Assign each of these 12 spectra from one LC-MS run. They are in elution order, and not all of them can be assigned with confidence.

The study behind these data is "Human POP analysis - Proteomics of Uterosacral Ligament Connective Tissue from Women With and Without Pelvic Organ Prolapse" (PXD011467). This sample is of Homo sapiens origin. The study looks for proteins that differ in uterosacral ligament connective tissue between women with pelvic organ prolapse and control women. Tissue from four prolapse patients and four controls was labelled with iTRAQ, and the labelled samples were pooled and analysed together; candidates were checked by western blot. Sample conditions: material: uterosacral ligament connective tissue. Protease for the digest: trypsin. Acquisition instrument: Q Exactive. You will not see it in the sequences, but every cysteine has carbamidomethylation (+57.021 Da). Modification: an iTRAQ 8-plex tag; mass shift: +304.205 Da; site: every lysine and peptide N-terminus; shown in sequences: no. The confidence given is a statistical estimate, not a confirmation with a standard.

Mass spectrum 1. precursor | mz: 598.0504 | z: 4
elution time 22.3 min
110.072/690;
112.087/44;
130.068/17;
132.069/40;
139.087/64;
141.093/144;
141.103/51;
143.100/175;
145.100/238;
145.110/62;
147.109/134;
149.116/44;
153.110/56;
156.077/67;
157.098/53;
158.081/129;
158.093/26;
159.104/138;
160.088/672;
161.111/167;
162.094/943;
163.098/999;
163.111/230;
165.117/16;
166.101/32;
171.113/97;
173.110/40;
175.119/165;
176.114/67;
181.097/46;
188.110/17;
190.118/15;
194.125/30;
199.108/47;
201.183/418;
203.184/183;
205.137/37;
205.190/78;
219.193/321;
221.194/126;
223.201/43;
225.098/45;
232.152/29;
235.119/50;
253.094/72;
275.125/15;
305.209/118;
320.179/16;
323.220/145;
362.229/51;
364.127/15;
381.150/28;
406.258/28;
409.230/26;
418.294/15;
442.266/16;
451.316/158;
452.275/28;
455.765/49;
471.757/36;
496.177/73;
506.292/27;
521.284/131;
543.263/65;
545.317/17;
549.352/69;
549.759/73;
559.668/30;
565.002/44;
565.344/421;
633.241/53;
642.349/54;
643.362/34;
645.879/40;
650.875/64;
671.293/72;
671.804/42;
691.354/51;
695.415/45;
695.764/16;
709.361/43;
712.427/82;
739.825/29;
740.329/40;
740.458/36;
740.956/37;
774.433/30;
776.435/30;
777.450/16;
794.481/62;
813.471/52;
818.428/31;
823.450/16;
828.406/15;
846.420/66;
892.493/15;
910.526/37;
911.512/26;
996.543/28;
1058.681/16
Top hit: TDTSHHDQDHPTFNK at M+1 (0.98)
Fragment ions: 110.072 immonium H, 305.209 whole tag, 406.258 b(1), 451.316 y(1), 455.765 y(5)^2+, 521.284 b(2), 549.759 b(7)^2+, 671.293 b(9)^2+, 691.354 b(4)-H2O, 709.361 b(4), 712.427 y(3), 739.825 b(10)^2+, 740.329 b(10)^2+ 13C, 813.471 y(4), 818.428 a(5), 828.406 b(5)-H2O, 846.420 b(5), 910.526 y(5)

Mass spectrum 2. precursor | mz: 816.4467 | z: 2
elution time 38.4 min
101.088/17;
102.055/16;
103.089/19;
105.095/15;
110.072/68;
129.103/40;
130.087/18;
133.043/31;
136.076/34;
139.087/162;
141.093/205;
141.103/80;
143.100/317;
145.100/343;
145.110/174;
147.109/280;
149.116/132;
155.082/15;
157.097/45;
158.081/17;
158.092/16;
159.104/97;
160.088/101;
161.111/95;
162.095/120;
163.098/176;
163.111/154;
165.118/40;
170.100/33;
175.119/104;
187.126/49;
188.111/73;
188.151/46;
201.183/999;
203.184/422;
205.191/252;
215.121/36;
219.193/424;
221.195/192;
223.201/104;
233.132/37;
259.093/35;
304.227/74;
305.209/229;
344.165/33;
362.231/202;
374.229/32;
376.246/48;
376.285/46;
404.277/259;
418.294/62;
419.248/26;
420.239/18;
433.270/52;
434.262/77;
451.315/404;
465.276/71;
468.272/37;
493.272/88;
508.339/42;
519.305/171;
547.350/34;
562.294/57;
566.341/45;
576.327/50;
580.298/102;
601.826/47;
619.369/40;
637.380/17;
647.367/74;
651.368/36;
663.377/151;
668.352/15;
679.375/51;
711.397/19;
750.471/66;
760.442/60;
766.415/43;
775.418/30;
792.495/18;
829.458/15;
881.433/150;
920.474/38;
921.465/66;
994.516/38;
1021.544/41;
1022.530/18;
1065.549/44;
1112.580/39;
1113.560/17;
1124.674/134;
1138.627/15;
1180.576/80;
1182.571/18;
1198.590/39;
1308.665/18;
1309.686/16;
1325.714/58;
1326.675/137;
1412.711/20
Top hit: GMSVSDLADK at M+1 (0.99)
Fragment ions: 305.209 whole tag, 362.231 b(1), 451.315 y(1), 465.276 a(2), 493.272 b(2), 562.294 b(3)-H2O, 566.341 y(2), 580.298 b(3), 619.369 y(3)-H2O, 637.380 y(3), 679.375 b(4), 750.471 y(4), 766.415 b(5), 881.433 b(6), 994.516 b(7), 1065.549 b(8), 1138.627 y(8), 1180.576 b(9)

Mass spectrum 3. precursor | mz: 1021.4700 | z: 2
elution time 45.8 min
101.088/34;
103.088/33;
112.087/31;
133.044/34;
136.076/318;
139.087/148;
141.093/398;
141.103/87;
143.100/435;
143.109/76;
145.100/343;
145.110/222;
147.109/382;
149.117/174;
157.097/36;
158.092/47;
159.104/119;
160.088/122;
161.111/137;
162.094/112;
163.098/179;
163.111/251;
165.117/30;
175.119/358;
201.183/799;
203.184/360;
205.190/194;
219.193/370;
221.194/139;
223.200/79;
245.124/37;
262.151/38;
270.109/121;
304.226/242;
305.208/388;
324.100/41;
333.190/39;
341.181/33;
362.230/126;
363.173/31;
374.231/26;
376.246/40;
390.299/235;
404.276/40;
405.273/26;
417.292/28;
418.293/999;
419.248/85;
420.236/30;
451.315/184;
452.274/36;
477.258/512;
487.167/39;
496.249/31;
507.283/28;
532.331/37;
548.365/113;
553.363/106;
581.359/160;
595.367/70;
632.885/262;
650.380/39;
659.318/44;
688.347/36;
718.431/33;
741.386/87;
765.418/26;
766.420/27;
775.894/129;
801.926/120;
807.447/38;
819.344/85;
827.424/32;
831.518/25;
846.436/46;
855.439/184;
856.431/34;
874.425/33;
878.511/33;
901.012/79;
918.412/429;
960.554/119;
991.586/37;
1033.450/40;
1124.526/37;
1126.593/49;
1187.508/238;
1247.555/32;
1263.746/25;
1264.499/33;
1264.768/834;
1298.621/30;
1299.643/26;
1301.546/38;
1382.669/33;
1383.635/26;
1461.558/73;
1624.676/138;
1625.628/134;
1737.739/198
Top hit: LYCNPGDVCYYASR (0.99)
Fragment ions: 112.087 immonium R-NH3, 133.044 immonium C(cam), 136.076 immonium Y, 158.092 y(1)-NH3, 175.119 y(1), 245.124 y(2)-NH3, 262.151 y(2), 270.109 int PGD, 333.190 y(3), 390.299 a(1), 418.293 b(1), 487.167 int CYY, 496.249 y(4), 553.363 a(2), 581.359 b(2), 659.318 y(5), 741.386 b(3), 819.344 y(6), 855.439 b(4), 918.412 y(7), 1033.450 y(8), 1124.526 b(7), 1187.508 y(10), 1301.546 y(11), 1383.635 b(9), 1624.676 y(13)

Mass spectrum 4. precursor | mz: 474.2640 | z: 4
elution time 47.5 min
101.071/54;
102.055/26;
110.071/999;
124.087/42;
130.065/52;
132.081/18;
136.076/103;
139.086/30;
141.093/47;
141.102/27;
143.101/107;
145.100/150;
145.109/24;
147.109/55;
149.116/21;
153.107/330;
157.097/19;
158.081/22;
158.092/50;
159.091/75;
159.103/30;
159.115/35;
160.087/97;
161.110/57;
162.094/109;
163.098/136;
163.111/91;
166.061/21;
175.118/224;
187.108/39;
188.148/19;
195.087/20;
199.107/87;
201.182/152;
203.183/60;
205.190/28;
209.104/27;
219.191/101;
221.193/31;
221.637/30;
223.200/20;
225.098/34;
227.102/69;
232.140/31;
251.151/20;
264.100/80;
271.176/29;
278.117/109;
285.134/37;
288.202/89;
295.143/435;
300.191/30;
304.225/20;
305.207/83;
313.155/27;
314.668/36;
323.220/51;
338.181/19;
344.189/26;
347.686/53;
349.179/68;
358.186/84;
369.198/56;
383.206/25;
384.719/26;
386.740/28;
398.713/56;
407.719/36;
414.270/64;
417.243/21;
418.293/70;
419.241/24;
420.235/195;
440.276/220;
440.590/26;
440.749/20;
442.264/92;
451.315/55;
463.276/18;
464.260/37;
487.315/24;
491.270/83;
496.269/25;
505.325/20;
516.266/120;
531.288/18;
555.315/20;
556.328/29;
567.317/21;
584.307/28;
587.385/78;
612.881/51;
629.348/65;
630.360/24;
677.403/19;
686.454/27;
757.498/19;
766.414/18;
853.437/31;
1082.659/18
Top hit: DAHSVLLSHIFHGR at M+1 (0.99)
Fragment ions: 110.071 immonium H, 158.092 y(1)-NH3, 175.118 y(1), 232.140 y(2), 300.191 int SVL, 314.668 b(3)^2+, 338.181 int LSH, 349.179 b(4)-H2O^2+, 358.186 b(4)^2+, 369.198 y(3), 398.713 b(5)-H2O^2+, 407.719 b(5)^2+, 420.235 b(1), 463.276 a(2), 464.260 b(6)^2+, 491.270 b(2), 516.266 y(4), 555.315 b(8)-H2O^2+, 629.348 y(5), 766.414 y(6), 853.437 y(7)

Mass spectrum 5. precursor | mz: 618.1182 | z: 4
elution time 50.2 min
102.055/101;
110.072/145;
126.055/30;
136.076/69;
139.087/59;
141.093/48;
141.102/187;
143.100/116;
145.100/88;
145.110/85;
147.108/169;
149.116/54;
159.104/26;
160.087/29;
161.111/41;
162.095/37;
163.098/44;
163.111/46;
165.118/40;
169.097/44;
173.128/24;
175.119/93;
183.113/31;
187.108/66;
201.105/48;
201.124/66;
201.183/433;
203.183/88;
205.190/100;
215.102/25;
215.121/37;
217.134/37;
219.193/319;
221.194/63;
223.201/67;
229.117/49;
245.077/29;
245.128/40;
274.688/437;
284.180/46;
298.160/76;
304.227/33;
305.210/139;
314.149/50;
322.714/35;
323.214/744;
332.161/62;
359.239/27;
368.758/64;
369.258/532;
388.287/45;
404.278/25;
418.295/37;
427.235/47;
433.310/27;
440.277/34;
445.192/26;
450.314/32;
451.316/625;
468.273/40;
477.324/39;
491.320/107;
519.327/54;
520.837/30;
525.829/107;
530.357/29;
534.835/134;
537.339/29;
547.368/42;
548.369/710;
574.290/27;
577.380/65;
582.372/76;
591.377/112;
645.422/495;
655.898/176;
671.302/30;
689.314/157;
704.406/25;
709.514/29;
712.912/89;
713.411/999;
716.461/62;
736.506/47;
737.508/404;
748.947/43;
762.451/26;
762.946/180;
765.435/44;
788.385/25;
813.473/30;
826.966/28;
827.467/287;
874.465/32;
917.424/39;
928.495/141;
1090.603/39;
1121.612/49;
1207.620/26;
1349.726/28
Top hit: KPFSIEDVEVAPPK at M+1 (0.99)
Fragment ions: 102.055 immonium E, 141.102 int AP-CO, 169.097 int AP, 173.128 int SI-CO, 183.113 int SI-H2O, 187.108 int DV-CO, 201.124 int SI, 215.102 int DV, 217.134 int PF-CO, 229.117 int VE, 245.077 int ED, 245.128 int PF, 274.688 y(2)^2+, 305.210 whole tag, 314.149 int PFS-H2O, 323.214 y(3)^2+, 332.161 int PFS, 369.258 b(1)^2+, 433.310 y(1)-H2O, 445.192 int SIED, 451.316 y(1), 491.320 b(3)^2+, 525.829 b(4)-H2O^2+, 530.357 y(2)-H2O, 534.835 b(4)^2+, 548.369 y(2), 582.372 b(5)-H2O^2+, 591.377 b(5)^2+, 645.422 y(3), 655.898 b(6)^2+, 689.314 int PFSIED, 704.406 b(7)-H2O^2+, 709.514 a(1), 713.411 b(7)^2+, 716.461 y(4), 737.508 b(1), 762.946 b(8)^2+, 827.467 b(9)^2+

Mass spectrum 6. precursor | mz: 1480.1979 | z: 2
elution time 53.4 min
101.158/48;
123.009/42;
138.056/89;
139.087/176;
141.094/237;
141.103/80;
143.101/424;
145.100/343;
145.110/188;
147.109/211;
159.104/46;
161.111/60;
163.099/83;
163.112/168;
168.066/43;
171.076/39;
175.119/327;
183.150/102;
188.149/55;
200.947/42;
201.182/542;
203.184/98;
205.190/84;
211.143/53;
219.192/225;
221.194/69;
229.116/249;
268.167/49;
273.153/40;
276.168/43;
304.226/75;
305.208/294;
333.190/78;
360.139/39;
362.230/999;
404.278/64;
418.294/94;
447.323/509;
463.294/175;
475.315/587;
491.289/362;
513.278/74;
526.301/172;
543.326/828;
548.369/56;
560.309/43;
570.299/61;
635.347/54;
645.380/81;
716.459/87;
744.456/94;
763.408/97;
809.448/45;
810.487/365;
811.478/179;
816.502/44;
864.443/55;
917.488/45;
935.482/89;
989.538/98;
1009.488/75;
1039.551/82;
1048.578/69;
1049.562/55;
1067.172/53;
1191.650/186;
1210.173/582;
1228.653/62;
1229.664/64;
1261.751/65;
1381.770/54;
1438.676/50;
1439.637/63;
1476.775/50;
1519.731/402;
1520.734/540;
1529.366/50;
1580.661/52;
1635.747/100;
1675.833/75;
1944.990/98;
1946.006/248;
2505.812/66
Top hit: WSGQTAICDN(+0.98)GAGYCSNPGIPIGTR at M+2 (0.90)
Fragment ions: 175.119 y(1), 268.167 int PGI, 276.168 y(2), 333.190 y(3), 463.294 a(1), 491.289 b(1), 526.301 y(5)-NH3, 543.326 y(5), 560.309 b(2)-H2O, 635.347 b(3), 763.408 b(4), 810.487 y(8), 864.443 b(5), 917.488 b(6)-H2O, 935.482 b(6), 1048.578 b(7), 1438.676 b(10), 1519.731 y(15), 1520.734 y(15) 13C

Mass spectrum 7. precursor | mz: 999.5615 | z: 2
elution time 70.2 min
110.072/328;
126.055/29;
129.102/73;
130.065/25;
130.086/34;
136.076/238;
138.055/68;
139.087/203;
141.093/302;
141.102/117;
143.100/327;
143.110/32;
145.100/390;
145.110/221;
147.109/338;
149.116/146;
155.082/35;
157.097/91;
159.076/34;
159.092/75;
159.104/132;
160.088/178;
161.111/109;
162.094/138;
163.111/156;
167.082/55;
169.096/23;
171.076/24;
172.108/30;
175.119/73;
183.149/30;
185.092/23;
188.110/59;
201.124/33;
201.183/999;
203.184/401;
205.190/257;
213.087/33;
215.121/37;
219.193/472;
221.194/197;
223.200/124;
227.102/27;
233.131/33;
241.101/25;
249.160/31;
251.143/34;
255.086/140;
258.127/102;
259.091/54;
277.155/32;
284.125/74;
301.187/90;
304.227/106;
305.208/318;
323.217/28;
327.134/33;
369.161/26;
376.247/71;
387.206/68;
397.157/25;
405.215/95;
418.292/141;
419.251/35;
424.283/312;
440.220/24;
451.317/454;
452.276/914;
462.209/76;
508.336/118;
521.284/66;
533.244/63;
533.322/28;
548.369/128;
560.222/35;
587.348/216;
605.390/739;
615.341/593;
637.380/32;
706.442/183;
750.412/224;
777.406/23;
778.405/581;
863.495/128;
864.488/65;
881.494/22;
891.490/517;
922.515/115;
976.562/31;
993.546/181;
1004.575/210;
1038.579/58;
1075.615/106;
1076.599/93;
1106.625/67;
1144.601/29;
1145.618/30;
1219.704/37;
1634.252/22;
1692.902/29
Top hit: FYYLIASETPGK at M+1 (0.99)
Fragment ions: 136.076 immonium Y, 424.283 a(1), 440.220 int YYL, 451.317 y(1), 452.276 b(1), 508.336 y(2), 587.348 a(2), 605.390 y(3), 615.341 b(2), 706.442 y(4), 750.412 a(3), 778.405 b(3), 863.495 a(4), 891.490 b(4), 922.515 y(6), 993.546 y(7), 1004.575 b(5), 1075.615 b(6), 1106.625 y(8), 1219.704 y(9)

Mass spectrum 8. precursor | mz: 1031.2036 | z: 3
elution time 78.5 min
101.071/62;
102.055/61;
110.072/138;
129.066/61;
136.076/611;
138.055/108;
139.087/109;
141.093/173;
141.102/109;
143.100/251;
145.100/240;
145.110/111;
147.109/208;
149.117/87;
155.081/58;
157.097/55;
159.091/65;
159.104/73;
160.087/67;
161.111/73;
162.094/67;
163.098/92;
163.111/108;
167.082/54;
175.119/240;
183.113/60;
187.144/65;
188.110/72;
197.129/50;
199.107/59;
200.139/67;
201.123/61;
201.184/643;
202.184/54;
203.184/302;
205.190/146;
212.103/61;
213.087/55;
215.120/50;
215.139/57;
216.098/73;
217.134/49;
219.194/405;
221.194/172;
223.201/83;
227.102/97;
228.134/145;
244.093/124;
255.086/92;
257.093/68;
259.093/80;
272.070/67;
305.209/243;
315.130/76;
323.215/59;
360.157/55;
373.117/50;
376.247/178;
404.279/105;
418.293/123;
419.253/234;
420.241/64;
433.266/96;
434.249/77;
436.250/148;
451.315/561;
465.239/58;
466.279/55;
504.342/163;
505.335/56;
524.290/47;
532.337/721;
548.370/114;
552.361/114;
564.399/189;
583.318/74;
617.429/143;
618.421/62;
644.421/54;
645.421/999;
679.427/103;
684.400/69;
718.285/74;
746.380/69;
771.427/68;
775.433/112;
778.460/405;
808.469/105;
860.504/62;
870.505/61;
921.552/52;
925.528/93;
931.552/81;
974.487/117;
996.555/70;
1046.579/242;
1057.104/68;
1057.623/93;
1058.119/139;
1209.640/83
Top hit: NLIPFDQM(+15.99)TIEDLNEAFPETK at M+2 (0.65); else NLIP(+15.99)FDQMTIEDLNEAFPETK at M+2 (0.20)
The peaks do not settle the modification site.
Fragment ions (best match): 101.071 immonium Q, 102.055 immonium E, 305.209 whole tag, 315.130 int NEA, 419.253 b(1), 451.315 y(1), 504.342 a(2), 532.337 b(2), 552.361 y(2), 617.429 a(3), 645.421 b(3), 778.460 y(4), 925.528 y(5), 996.555 y(6)

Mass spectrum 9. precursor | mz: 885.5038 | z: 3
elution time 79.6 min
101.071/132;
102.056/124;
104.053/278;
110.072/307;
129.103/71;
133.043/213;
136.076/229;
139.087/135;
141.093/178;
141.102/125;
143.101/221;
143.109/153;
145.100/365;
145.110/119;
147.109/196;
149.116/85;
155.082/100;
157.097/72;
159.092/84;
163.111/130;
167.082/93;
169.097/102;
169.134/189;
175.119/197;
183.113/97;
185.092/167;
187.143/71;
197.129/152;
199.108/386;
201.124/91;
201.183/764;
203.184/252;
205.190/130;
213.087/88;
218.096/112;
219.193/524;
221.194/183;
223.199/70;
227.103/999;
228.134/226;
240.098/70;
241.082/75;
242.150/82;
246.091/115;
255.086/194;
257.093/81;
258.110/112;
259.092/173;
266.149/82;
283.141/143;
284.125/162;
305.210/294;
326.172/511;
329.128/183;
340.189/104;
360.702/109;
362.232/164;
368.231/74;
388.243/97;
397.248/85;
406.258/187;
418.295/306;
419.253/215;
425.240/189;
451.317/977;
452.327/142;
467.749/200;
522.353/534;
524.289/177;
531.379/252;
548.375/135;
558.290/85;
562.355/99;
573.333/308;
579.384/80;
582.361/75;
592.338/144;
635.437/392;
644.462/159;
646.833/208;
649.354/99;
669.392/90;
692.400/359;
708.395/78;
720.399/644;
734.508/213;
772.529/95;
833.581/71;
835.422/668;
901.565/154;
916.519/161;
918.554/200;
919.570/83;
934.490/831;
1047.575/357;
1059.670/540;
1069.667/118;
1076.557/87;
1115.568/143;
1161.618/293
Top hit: TWGADVINMTTVPEVVLAK at M+2 (0.99)
Fragment ions: 102.056 immonium E, 104.053 immonium M, 159.092 immonium W, 305.210 whole tag, 326.172 int VPE, 406.258 b(1), 425.240 int VPEV, 451.317 y(1), 522.353 y(2), 592.338 b(2), 635.437 y(3), 649.354 b(3), 692.400 a(4), 720.399 b(4), 734.508 y(4), 833.581 y(5), 835.422 b(5), 934.490 b(6), 1047.575 b(7), 1059.670 y(7), 1161.618 b(8)

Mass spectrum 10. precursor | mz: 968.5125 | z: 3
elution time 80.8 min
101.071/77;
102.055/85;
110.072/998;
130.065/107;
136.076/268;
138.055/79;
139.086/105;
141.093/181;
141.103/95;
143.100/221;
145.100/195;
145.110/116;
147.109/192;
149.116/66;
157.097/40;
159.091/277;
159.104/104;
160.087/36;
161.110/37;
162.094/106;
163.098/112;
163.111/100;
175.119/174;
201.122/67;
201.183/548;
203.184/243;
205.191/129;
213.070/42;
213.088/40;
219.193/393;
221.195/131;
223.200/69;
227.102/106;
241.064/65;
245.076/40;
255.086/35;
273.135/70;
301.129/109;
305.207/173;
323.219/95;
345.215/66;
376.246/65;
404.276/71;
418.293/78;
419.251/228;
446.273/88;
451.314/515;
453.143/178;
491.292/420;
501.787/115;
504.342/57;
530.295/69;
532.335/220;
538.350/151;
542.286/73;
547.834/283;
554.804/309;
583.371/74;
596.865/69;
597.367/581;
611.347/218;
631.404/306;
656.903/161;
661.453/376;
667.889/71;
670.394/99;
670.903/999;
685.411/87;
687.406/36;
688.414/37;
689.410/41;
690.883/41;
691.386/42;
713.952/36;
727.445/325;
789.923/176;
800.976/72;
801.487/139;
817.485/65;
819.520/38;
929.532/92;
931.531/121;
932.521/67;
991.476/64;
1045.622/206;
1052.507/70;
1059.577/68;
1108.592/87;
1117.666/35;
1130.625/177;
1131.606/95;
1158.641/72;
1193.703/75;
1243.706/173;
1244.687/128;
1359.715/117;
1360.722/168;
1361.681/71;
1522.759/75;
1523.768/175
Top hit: NLVWNAGALHYSDEVEIIQGLTR at M+1 (0.75); else NLVWNAGALHYSDEVEIIQ(+0.98)GLTR (0.10)
The 1 Da shift has two readings: isotope or deamidation.
Fragment ions (best match): 101.071 immonium Q, 102.055 immonium E, 110.072 immonium H, 136.076 immonium Y, 159.091 immonium W, 175.119 y(1), 419.251 b(1), 446.273 y(4), 504.342 a(2), 532.335 b(2), 631.404 b(3), 670.394 y(6)-NH3, 687.406 y(6), 688.414 y(6) 13C, 690.883 b(10)^2+, 691.386 b(10)^2+ 13C, 817.485 b(4), 929.532 y(8), 931.531 b(5), 1059.577 b(7), 1130.625 b(8), 1243.706 b(9), 1359.715 y(12), 1360.722 y(12) 13C, 1522.759 y(13), 1523.768 y(13) 13C

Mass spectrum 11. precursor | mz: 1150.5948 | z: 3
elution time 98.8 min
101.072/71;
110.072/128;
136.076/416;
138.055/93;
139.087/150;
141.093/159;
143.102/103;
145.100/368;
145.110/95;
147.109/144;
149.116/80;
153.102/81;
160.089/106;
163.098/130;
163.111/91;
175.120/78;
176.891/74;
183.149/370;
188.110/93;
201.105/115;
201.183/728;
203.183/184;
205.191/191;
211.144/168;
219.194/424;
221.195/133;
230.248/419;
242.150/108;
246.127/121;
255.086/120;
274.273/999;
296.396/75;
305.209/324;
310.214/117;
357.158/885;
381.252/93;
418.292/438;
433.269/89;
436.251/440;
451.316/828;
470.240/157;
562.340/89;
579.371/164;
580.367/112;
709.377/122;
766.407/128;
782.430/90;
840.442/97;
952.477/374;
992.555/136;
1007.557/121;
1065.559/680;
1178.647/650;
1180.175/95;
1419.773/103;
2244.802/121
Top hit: QEFGWLIPMQLMSYPLSEGQLDQK at M+3 (0.45); else QEFGWLIPMQ(+0.98)LMSYPLSEGQLDQK at M+2 (0.45)
The 1 Da shift has two readings: isotope or deamidation.
Fragment ions (best match): 101.072 immonium Q, 136.076 immonium Y, 305.209 whole tag, 357.158 int PMQ, 433.269 b(1), 451.316 y(1), 470.240 int IPMQ, 562.340 y(2)-NH3, 579.371 y(2), 709.377 b(3), 766.407 b(4), 952.477 b(5), 992.555 y(6), 1065.559 b(6), 1178.647 b(7)

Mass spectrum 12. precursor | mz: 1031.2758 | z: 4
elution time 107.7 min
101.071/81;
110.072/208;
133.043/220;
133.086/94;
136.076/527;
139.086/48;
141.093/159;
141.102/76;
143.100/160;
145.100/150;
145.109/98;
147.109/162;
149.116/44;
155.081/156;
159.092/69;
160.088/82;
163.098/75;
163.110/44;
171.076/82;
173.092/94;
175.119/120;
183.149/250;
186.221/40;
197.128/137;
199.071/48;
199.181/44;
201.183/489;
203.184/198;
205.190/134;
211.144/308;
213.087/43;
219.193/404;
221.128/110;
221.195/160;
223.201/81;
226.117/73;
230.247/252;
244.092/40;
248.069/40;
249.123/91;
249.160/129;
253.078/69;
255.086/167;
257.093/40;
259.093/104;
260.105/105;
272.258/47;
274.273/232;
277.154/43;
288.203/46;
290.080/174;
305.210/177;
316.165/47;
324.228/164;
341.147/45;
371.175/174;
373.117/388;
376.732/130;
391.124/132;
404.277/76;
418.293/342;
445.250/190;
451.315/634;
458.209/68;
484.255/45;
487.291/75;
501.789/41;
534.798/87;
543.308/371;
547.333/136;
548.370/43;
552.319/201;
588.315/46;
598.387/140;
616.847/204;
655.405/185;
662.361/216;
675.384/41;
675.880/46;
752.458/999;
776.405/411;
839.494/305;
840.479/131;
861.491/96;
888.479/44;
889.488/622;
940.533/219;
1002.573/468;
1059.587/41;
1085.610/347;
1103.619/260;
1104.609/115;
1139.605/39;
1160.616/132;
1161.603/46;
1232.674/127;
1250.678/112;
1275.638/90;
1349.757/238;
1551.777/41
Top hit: IEDNLITFVCETATSSCPLIYLDGYTSPGFK at M+2 (0.99)
Fragment ions: 133.043 immonium C(cam), 136.076 immonium Y, 155.081 int PG, 173.092 int TA, 183.149 int PL-CO, 211.144 int PL, 221.128 int TF-CO, 248.069 int SC, 249.123 int TF, 249.160 int IY-CO, 260.105 int VC, 277.154 int IY, 290.080 int CE, 305.210 whole tag, 324.228 int PLI, 371.175 int CPL, 373.117 int CET-H2O, 376.732 y(4)^2+, 391.124 int CET, 418.293 b(1), 451.315 y(1), 484.255 int CPLI, 487.291 int PLIY, 547.333 b(2), 598.387 y(2), 655.405 y(3), 662.361 b(3), 752.458 y(4), 776.405 b(4), 839.494 y(5), 861.491 a(5), 889.488 b(5), 940.533 y(6), 1002.573 b(6), 1085.610 b(7)-H2O, 1103.619 b(7), 1160.616 y(8), 1232.674 b(8)-H2O, 1250.678 b(8), 1275.638 y(9), 1349.757 b(9), 1551.777 y(11)